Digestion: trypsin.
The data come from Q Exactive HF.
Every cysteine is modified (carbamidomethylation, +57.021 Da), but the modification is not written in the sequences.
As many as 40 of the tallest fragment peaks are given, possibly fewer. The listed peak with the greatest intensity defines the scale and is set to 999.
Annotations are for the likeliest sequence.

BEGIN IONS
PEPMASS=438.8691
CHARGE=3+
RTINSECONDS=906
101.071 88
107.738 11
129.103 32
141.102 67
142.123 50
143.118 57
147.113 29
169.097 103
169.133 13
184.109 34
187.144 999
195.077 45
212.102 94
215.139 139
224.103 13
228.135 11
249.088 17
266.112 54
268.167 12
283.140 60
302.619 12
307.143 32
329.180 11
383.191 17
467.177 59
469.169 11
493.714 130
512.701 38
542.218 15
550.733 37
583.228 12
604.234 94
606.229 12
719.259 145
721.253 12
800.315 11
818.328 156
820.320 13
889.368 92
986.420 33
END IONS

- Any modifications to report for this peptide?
  None to report.

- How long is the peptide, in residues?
  11 residues.

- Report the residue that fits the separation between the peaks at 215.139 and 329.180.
  The step is 114.041; asparagine (N) has residue mass 114.043 and matches it.

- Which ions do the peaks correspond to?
  129.10,y1-H2O
141.10,int PA-CO
147.11,y1
169.10,int PA
184.11,int NP-CO
187.14,a2
212.10,int NP
215.14,b2
228.14,int IN
268.17,int PAV
283.14,int NPA
302.62,y4^2
307.14,y2
329.18,b3
383.19,int PAVD
467.18,y3
493.71,y8^2
542.22,y9-NH3^2
550.73,y9^2
604.23,y4
719.26,y5
800.32,y6-H2O
818.33,y6
889.37,y7
986.42,y8

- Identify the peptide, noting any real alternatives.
  TINPAVDHCCK
Match confidence: high

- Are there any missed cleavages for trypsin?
  No site was missed.

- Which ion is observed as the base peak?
  Ion: a2. m/z: 187.144. Corresponds to the first 2 residues (TI), charge 1+, minus CO.

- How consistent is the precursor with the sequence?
  The error is -0.1 ppm relative to the theoretical m/z of 438.8692.